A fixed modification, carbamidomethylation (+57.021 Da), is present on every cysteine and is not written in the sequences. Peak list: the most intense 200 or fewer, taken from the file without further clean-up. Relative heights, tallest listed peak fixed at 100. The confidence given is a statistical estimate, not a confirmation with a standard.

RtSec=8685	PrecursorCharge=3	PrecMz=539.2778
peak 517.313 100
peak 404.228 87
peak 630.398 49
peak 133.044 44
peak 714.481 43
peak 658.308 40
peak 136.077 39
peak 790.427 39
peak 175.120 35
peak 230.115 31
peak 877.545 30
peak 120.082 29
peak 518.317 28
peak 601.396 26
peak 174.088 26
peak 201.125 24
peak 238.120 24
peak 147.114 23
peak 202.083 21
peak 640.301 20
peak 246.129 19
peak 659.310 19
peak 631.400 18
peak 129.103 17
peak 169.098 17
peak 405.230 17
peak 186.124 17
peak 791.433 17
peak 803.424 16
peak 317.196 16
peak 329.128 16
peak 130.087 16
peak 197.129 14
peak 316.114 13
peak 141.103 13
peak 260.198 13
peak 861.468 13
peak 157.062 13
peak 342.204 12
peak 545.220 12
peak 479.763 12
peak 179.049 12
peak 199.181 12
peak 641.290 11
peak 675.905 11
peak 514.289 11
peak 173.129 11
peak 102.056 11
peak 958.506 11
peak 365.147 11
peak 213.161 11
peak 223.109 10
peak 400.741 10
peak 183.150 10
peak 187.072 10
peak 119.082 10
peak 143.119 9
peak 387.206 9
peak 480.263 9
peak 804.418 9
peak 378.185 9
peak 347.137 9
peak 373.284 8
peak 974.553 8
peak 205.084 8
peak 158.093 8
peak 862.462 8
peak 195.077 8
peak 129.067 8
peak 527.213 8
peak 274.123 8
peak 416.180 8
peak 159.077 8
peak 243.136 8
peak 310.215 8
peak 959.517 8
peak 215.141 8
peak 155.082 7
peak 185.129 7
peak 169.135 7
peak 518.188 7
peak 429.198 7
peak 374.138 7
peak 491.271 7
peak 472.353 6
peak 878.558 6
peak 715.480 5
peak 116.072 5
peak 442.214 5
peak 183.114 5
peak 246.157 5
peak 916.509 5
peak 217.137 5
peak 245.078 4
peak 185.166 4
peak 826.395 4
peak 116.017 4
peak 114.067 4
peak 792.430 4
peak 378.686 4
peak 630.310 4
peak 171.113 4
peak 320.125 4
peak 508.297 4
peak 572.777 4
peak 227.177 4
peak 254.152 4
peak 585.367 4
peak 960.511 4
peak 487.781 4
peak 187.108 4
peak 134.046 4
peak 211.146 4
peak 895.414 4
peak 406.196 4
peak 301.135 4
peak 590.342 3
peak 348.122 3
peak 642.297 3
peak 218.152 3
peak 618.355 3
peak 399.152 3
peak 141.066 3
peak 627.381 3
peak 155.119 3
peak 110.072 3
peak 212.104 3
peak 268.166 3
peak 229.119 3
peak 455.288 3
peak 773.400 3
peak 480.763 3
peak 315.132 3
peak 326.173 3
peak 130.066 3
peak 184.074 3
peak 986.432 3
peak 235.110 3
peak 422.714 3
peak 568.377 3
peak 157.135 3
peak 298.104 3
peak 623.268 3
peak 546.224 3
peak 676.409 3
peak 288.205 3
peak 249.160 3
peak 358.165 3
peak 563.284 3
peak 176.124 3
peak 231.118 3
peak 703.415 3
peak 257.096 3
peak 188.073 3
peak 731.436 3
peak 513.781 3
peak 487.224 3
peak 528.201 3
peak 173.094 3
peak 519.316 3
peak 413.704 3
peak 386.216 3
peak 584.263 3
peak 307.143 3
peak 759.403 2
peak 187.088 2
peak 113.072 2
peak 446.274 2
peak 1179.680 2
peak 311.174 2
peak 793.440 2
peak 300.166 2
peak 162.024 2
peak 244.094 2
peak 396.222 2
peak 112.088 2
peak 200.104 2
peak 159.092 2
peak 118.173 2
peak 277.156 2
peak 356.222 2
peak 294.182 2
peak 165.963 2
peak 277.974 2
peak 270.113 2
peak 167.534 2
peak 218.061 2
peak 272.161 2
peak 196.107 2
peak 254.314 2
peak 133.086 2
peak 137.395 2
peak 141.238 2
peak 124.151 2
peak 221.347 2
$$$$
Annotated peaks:
- imm E, 102.056
- imm R-NH3, 112.088
- imm C(cam), 133.044
- imm C(cam) 13C, 134.046
- y1-NH3, 158.093
- y1, 175.120
- y1 13C, 176.124
- b2-H2O, 212.104
- b2, 230.115
- b2 13C, 231.118
- y2, 246.157
- internal LSA-H2O, 254.152
- internal LSA, 272.161
- internal ADE-H2O, 298.104
- y3-NH3, 300.166
- internal QAD, 315.132
- internal ADE, 316.114
- y3, 317.196
- internal PAC, 329.128
- internal DEL, 358.165
- y4-H2O, 386.216
- y4-NH3, 387.206
- b4-NH3, 399.152
- y4, 404.228
- y4 13C, 405.230
- b4, 416.180
- internal ADEL, 429.198
- internal LPAC, 442.214
- y9 2+, 479.763
- y9 2+ 13C, 480.263
- y9 2+ 13C2, 480.763
- y5, 517.313
- y5 13C, 518.317
- y5 13C2, 519.316
- b5-H2O, 527.213
- b5-NH3, 528.201
- b5, 545.220
- b5 13C, 546.224
- a6, 630.310
- y6, 630.398
- y6 13C, 631.400
- b6-H2O, 640.301
- b6-NH3, 641.290
- b6-NH3 13C, 642.297
- b6, 658.308
- b6 13C, 659.310
- y7-NH3, 773.400
- y7, 790.427
- y7 13C, 791.433
- y7 13C2, 792.430
- y7 13C3, 793.440
- b8, 826.395
- y8, 861.468
- y9, 958.506
- y9 13C, 959.517
- b9, 986.432
First choice: TQADELPACLLSAAR, 0.99
Formula: C67H114N20O24S
Theoretical neutral mass: 1614.8036 Da
Precursor mass error: +5.0 ppm
Taxon: Homo sapiens
Residues the ladder does not order: T1-Q2, A3-D4

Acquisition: This sample is of Homo sapiens origin. Experimental condition: method: Q Exactive, LC-MS/MS. The protease here was trypsin. For these spectra the fragmentation method was HCD.